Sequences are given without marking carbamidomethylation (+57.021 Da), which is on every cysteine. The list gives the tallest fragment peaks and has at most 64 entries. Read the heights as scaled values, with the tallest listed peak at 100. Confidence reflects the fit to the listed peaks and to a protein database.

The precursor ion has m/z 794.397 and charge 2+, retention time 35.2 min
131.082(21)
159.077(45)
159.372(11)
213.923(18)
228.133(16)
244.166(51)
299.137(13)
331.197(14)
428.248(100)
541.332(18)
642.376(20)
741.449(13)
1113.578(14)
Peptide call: SATGSADEQVTIPSPK (almost certain)
Modified residues: none
Formula: C66H110N18O27
Theoretical neutral mass: 1586.7788 Da
Intensity explained: 92%
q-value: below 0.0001
Observed mass: 1586.779 Da
Peak identities:
131.082 a2
159.077 b2
228.133 int. QV
244.166 y2
299.137 b4-H2O
331.197 y3
428.248 y4
541.332 y5
642.376 y6
741.449 y7
1113.578 y10

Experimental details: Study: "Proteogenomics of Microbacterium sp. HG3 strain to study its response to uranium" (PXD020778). Sampled organism(s): Microbacterium sp. Recorded for this sample: strain: HG3. Protein cleavage by trypsin. Recorded on Q Exactive HF.